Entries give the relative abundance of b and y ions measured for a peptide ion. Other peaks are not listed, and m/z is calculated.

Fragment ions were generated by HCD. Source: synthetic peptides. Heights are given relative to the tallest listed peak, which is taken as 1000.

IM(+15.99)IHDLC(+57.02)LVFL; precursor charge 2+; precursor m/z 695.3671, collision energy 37
132.102/110 "y1"
261.127/100 "b2"
279.170/920 "y2"
313.652/30 "b5++"
370.194/70 "b6++"
374.211/60 "b3"
378.239/10 "y3"
450.209/140 "b7++"
511.270/150 "b4"
626.297/510 "b5"
739.381/570 "b6"
899.411/1000 "b7"
1012.495/510 "b8"
1111.564/150 "b9"

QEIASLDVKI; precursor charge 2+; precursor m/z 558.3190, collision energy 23
132.102/205 "y1"
258.108/436 "b2"
260.197/487 "y2"
359.265/436 "y3"
371.193/154 "b3"
373.226/51 "y7++"
429.768/154 "y8++"
442.230/77 "b4"
474.292/333 "y4"
492.772/179 "b9++"
587.376/282 "y5"
674.408/872 "y6"
745.445/1000 "y7"
757.373/205 "b7"
856.441/77 "b8"
858.529/590 "y8"
987.572/51 "y9"

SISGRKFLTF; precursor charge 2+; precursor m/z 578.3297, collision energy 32
166.086/210 "y1"
201.123/280 "b2"
267.134/410 "y2"
288.155/40 "b3"
380.218/30 "y3"
388.724/50 "b7++"
445.266/60 "b8++"
478.272/250 "y8++"
495.790/100 "b9++"
501.278/40 "b5"
534.814/70 "y9++"
629.373/100 "b6"
776.441/190 "b7"
868.504/100 "y7"
889.525/360 "b8"
955.536/1000 "y8"
990.573/40 "b9"

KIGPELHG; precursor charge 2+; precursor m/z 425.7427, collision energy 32
213.098/1000 "y2"
242.186/72 "b2"
276.642/24 "y5++"
299.208/24 "b3"
326.182/229 "y3"
388.227/24 "b7++"
455.225/24 "y4"
525.303/60 "b5"
552.278/157 "y5"
609.299/795 "y6"
638.387/132 "b6"
722.383/289 "y7"